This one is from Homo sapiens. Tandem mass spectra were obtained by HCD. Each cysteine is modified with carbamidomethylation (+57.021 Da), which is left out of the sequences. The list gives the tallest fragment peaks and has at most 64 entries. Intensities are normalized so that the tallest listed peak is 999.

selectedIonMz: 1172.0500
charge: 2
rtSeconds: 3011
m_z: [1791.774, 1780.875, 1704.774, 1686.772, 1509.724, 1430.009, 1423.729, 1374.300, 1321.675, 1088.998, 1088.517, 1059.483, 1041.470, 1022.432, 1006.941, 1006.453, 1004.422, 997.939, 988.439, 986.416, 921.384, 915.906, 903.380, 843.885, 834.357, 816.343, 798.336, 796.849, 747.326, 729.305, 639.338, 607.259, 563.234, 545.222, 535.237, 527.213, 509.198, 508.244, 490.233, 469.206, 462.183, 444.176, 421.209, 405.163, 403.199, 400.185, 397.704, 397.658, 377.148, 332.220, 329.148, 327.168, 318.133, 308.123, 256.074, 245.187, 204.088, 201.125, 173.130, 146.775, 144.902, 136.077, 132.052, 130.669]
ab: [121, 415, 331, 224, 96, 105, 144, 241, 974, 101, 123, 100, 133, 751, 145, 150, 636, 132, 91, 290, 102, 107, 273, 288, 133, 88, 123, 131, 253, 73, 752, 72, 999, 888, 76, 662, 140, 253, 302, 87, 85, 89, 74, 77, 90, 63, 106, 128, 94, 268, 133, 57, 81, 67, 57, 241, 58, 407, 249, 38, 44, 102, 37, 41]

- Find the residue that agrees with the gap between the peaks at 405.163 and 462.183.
  The interval measures 57.020 and matches glycine (G), residue mass 57.021.

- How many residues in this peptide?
  It has 23 residues.

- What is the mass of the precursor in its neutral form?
  Evaluating 2 × (m/z − 1.00728) gives 2342.085 Da.

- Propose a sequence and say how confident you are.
  - TSESGTPSSSTPQENTISGYSLL (prob. 0.99)

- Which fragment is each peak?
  {"136.077": "Imm-Y", "173.130": "internal-IS-CO", "201.125": "internal-IS", "245.187": "y2", "308.123": "internal-SGY", "318.133": "b3", "327.168": "internal-TPQ", "332.220": "y3", "405.163": "b4", "421.209": "internal-ISGY", "444.176": "b5-H2O", "462.183": "b5", "469.206": "internal-PQEN", "535.237": "a6", "545.222": "b6-H2O", "563.234": "b6", "639.338": "y6", "729.305": "b8-H2O", "747.326": "b8", "816.343": "b9-H2O", "834.357": "b9", "903.380": "b10-H2O", "921.384": "b10", "1004.422": "b11-H2O", "1022.432": "b11", "1321.675": "y12", "1509.724": "y14", "1686.772": "b17-H2O", "1704.774": "b17", "1780.875": "y17", "1791.774": "b18"}

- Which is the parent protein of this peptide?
  Plasma kallikrein (KLKB1, P03952), residues 260 to 282.

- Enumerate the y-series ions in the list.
  y2, y3, y6, y12, y14 and y17.